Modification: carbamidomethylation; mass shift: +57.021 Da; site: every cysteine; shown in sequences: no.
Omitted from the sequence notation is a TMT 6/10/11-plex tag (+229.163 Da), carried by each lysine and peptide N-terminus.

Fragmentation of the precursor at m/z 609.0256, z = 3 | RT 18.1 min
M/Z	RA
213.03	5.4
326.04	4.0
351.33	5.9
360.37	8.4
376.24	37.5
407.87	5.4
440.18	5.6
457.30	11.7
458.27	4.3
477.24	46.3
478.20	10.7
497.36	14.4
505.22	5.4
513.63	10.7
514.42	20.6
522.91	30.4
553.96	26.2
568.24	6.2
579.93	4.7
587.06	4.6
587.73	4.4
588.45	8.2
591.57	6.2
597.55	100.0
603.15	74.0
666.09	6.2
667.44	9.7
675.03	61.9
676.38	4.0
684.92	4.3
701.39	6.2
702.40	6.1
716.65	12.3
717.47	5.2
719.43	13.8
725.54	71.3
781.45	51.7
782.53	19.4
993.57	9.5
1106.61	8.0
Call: QVPLNPDLNQTK (confidence 99%)
Modified residues: only the fixed ones; Molecular formula: C75[13C]8H139N19[15N]2O24; Monoisotopic mass: 1824.0511 Da; Mass error: +2.1 ppm; Explained intensity: 72%; Backbone bonds with an ion: 7 of 11; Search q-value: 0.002; From protein: Polycomb protein SUZ12 (SUZ12, Q15022); Position in protein: 212-223; Order not shown by the fragments: Q1-V2, P3-L4, P6-D7, N9-Q10
Identified fragments: y4²⁺ 360.37, y1 376.24, b2 457.30, b2+i 458.27, y2 477.24, y2+i 478.20, b7²⁺ 497.36, y7²⁺ 522.91, b8²⁺ 553.96, y8²⁺ 579.93, p-H2O³⁺ 603.15, b10-H2O²⁺ 666.09, b4 667.44, b10²⁺ 675.03, y10²⁺ 684.92, y4-H2O 701.39, b11-H2O²⁺ 716.65, y4 719.43, b11²⁺ 725.54, b5 781.45, b5+i 782.53, b7 993.57, b8 1106.61

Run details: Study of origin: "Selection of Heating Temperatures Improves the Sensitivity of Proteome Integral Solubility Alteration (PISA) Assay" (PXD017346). The sample comes from Homo sapiens. Cleavage enzyme: trypsin. The spectra come from Orbitrap Fusion, and fragmentation was by CID. The fragment scans are low resolution (about ±0.5 m/z).